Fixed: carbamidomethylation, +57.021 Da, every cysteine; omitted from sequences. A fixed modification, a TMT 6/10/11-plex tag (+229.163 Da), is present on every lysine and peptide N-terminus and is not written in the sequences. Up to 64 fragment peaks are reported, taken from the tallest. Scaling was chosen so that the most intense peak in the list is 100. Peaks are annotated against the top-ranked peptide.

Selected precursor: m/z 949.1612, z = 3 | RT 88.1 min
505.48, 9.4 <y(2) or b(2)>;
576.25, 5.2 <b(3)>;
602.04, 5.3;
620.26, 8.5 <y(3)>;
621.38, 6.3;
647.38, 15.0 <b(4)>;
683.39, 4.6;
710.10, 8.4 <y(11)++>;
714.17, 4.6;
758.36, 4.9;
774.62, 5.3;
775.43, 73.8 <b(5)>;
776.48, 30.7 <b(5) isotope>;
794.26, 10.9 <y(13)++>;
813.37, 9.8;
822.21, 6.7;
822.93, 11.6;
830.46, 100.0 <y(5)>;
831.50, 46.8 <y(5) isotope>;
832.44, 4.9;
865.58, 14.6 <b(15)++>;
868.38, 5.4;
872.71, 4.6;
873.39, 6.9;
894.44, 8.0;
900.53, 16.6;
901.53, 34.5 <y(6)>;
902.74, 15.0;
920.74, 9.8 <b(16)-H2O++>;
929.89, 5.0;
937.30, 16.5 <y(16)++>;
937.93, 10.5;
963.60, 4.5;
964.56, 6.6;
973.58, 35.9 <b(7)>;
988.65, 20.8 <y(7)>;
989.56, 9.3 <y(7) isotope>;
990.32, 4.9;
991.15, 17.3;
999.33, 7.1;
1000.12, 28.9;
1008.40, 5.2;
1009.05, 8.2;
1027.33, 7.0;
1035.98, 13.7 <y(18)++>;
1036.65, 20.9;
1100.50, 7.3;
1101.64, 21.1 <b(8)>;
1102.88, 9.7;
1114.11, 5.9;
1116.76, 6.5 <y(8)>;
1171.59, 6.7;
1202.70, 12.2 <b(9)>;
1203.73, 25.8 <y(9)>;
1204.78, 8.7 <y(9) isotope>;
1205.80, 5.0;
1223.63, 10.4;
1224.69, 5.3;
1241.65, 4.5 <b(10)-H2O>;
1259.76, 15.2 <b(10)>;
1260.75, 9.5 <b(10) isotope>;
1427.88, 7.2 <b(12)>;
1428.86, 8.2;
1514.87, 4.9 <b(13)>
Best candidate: FQAAQPTQTGPASQSQSAPIDKE - 0.99
Elemental formula: C117[13C]8H199N31[15N]2O42
Calculated monoisotopic mass: 2844.4659 Da
Precursor mass error: -1.5 ppm
Explained intensity: 66%
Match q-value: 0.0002
Protein's organism: Paratrimastix pyriformis
Residues whose order the peaks leave open: F1-A3, P6-T7, P11-A12, P19-I20, D21-E23

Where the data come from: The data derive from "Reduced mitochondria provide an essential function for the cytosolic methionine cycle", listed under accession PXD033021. Material from Paratrimastix pyriformis was analysed. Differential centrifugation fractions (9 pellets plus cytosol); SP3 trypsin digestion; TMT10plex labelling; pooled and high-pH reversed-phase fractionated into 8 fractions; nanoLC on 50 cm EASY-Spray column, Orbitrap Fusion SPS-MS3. Conditions of this sample: material: cells; tmt channels: differential centrifugation subcellular fractions (LOPIT). Digestion of the proteins employed trypsin. Mass spectrometer: Orbitrap Fusion. Fragmentation method: CID. Fragment tolerance: 0.5 m/z.